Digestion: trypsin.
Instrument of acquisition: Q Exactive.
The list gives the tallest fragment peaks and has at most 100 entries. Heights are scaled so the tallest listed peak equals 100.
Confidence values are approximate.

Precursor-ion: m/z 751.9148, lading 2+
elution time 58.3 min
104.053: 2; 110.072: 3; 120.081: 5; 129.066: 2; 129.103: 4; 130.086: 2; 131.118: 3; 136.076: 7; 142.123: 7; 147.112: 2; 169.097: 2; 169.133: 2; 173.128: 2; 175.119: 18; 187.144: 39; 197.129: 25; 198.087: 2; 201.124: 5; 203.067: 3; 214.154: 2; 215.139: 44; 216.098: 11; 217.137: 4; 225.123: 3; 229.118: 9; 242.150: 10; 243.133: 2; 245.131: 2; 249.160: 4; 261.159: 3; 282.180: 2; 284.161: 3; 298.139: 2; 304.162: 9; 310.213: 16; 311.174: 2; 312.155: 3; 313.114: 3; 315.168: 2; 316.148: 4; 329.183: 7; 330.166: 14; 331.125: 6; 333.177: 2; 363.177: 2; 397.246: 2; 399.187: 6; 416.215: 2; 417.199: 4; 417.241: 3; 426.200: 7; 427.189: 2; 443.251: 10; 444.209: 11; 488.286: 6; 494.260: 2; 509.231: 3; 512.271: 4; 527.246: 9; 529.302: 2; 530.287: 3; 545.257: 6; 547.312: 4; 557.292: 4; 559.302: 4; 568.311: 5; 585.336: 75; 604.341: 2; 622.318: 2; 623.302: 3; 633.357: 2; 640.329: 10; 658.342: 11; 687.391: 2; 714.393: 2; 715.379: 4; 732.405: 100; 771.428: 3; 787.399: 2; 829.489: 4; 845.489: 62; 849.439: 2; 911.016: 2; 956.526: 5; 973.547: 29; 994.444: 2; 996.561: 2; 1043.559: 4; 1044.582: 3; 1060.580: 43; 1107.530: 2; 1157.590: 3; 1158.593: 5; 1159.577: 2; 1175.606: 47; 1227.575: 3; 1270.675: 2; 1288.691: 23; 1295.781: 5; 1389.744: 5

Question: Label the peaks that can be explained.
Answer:
| m/z | ion |
|---|---|
| 175.119 | y1 +R |
| 304.162 | y2 +E |
| 488.286 | y4 +AI |
| 585.336 | y5 +P |
| 732.405 | y6 +F |
| 845.489 | y7 +I |
| 973.547 | y8 +Q |
| 1060.580 | y9 +S |
| 1175.606 | y10 +D |
| 1288.691 | y11 +L |
| 1389.744 | y12 +T |
| 215.139 | b2 +IT |
| 443.251 | b4 +LD |
| 530.287 | b5 +S |
| 658.342 | b6 +Q |
| 771.428 | b7 +I |
| 568.311 | y5-NH3 |
| 714.393 | y6-H2O |
| 715.379 | y6-NH3 |
| 956.526 | y8-NH3 |
| 1043.559 | y9-NH3 |
| 1157.590 | y10-H2O |
| 1270.675 | y11-H2O |
| 197.129 | b2-H2O |
| 310.213 | b3-H2O |
| 512.271 | b5-H2O |
| 640.329 | b6-H2O |
| 187.144 | a2 |
| 169.097 | internal PA |
| 198.087 | internal SQ-H2O |
| 201.124 | internal LD-CO |
| 203.067 | internal DS |
| 214.154 | internal QI-CO |
| 216.098 | internal SQ |
| 217.137 | internal FP-CO |
| 225.123 | internal IE-H2O |
| 229.118 | internal LD |
| 242.150 | internal QI |
| 243.133 | internal IE |
| 245.131 | internal FP |
| 261.159 | internal IF |
| 282.180 | internal PAI |
| 298.139 | internal LDS-H2O |
| 311.174 | internal SQI-H2O |
| 312.155 | internal TLD-H2O |
| 313.114 | internal DSQ-H2O |
| 316.148 | internal LDS |
| 329.183 | internal SQI |
| 330.166 | internal TLD |
| 331.125 | internal DSQ |
| 417.199 | internal TLDS |
| 444.209 | internal LDSQ |
| 120.081 | imm F |
| 1158.593 | y10-H2O M+1 |
| 1159.577 | y10-H2O M+2 |

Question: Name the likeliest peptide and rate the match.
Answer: ITLDSQIFPAIER - 0.99

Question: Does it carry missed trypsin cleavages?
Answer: No, none.

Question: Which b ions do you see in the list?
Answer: b2, b4, b5, b6 and b7.

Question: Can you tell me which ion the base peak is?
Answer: It is y6 at m/z 732.405: the last 6 residues (FPAIER), charge 1+.

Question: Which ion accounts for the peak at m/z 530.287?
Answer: The ion observed at m/z 530.287 is b5. It represents the first 5 residues (ITLDS), charge 1+.